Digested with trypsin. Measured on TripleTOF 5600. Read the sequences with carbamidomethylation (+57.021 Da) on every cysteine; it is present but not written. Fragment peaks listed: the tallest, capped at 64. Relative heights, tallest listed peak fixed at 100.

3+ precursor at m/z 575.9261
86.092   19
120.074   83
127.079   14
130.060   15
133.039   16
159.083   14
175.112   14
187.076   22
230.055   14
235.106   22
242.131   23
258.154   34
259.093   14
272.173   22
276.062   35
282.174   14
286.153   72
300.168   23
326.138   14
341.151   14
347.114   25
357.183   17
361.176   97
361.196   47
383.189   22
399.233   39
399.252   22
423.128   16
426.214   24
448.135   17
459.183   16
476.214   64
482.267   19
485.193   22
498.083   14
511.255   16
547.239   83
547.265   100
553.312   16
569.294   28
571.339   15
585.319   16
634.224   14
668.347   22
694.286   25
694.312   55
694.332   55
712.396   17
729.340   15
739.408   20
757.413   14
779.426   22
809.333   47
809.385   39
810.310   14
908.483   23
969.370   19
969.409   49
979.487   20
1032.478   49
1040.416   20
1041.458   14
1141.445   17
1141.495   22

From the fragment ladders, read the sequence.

Precursor (3+) at m/z 575.9261: neutral mass 1724.756 Da.

y series read C-terminus first; origin at water plus a proton (19.018):
y(n) 361.176: +342.158 = an unread stretch
y(n) 476.214: +115.038 = D
y(n) 547.239: +71.025 = A
y(n) 694.312: +147.073 = F
y(n) 809.333: +115.021 = D
y(n) 969.370: +160.037 = C(+57.02)
y(n) 1040.416: +71.046 = A
y(n) 1141.445: +101.029 = T
Delta mass, final y ion to intact peptide (MH+): 584.32 = an unread stretch

b fragments, read from the N-terminus, starting with one proton (1.007):
b2 286.153: +285.146 = a gap that may be E + R, or V + W (this step gives no order)
b3 399.233: +113.080 = L/I
b4 585.319: +186.086 = W
b6 757.413: +172.094 = a gap that may be A + T (this step gives no order)
b8 1032.478: +275.065 = a gap that may be C(+57.02) + D (this step gives no order)

Sequence with mass gaps: {285.146}LWTACDFAD{342.158}. Each L may be isoleucine.

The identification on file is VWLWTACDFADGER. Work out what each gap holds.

285.146 = VW (calculated 285.148)
342.158 = GER (calculated 342.165)
The whole peptide comes to 1724.762 Da, against 1724.756 measured.

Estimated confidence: very high
Fragment annotation:
361.176 → y3
476.214 → y4
547.239 → y5
694.312 → y6
809.333 → y7
969.370 → y8
485.193 → y8²⁺
1040.416 → y9
1141.445 → y10
286.153 → b2
399.233 → b3
585.319 → b4
757.413 → b6
1032.478 → b8
459.183 → y4-NH3
668.347 → b5-H2O